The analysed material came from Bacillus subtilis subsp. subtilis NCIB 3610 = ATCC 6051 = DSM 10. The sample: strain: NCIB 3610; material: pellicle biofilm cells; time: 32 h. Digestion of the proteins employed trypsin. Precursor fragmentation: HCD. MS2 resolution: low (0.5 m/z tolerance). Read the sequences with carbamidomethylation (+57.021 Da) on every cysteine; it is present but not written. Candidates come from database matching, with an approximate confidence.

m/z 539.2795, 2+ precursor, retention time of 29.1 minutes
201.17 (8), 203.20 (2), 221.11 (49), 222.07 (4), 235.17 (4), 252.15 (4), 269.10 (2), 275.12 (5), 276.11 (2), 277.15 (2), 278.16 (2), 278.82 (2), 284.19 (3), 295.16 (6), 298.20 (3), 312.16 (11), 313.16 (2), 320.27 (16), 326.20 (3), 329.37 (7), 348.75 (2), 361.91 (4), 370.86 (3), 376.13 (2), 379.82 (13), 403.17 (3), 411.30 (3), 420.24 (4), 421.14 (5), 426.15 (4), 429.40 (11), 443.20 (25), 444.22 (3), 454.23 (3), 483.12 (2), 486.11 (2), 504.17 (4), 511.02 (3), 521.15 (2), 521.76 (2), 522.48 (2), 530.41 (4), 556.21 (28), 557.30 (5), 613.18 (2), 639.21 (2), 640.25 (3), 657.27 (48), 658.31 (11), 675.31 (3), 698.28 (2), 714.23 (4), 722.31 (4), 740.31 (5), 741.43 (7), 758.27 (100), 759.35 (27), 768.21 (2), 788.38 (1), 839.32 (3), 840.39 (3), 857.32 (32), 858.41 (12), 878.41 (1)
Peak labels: y2 at 312.16, y3 at 443.20, y4 at 556.21, y5 at 657.27, y6 at 758.27, y6++ at 379.82, y7 at 857.32, y7++ at 429.40, b2 at 221.11, b4 at 421.14, y2-NH3 at 295.16, y3-NH3 at 426.15, y5-NH3 at 640.25, y6-H2O at 740.31, y7-H2O at 839.32, b4-H2O at 403.17, b5-H2O at 504.17, y5-H2O++ or b3 at 320.27, y3 iso1 at 444.22, y4 iso1 at 557.30, y5 iso1 at 658.31, y6 iso1 at 759.35, y7 iso1 at 858.41
Top hit: GYVTTLMHR
Match confidence: very strong
PTMs: none
Elemental formula: C47H76N14O13S
Precursor error: +0.7 ppm
Intensity explained: 78%
Bonds covered: 6 of 8
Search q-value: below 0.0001
Organism: Bacillus subtilis
Precursor neutral mass: 1076.544 Da